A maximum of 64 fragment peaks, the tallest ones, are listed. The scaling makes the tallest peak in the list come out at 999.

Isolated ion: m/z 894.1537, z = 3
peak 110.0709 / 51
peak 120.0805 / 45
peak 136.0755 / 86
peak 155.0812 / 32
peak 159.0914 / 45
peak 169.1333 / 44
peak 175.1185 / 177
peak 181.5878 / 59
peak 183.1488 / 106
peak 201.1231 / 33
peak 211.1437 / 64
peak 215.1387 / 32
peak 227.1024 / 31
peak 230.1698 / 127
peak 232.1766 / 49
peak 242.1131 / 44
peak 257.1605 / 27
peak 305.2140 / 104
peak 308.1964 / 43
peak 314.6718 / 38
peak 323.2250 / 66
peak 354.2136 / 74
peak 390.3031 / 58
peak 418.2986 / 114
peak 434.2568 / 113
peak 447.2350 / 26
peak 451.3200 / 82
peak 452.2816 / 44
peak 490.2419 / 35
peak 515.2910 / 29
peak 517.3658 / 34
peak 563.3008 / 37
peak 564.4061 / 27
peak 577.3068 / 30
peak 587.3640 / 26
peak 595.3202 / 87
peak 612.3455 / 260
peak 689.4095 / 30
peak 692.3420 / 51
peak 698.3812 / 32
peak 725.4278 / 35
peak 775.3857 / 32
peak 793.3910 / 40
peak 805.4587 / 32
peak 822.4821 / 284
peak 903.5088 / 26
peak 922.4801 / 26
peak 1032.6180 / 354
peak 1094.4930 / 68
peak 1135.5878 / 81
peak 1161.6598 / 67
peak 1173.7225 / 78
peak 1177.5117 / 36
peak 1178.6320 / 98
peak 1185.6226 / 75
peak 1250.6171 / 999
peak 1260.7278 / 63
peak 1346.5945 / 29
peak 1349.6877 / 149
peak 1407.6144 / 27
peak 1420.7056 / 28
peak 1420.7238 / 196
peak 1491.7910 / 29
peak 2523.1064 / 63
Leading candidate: (+304.21)-RDSETIEDVAVEPLPLPGSPVR [99%]
Formula: C111[13C]7H195N29[15N]2O39
Calculated monoisotopic mass: 2679.4404 Da
Mass error: -0.4 ppm
Matched intensity: 63%
Bond coverage: 12 of 21
Organism: Mus musculus
Stretches of unproven order: R1-T5, I6-E7, P13-L14, G18-V21
Fragment matches:
internal PG 155.0812
y1 175.1185
internal PL-CO 183.1488
internal PL 211.1437
internal TI 215.1387
internal EP 227.1024
internal PGS 242.1131
y2-NH3 257.1605
whole tag 305.2140
internal PLP 308.1964
y3-NH3 354.2136
b5++ 447.2350
y5 515.2910
y6-NH3 595.3202
y6 612.3455
y7 725.4278
b4-NH3 775.3857
y8-NH3 805.4587
y8 822.4821
y10 1032.6180
b7 1135.5878
y11 1161.6598
b8 1250.6171
y12 1260.7278
b9 1349.6877
b10 1420.7238

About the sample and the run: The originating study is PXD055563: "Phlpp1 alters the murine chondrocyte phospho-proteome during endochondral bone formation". Sample origin: Mus musculus. Recorded for this sample: material: chondrocytes; extract: total protein (unenriched); fraction: 04. Digestion: trypsin. Spectra from Orbitrap Fusion Lumos.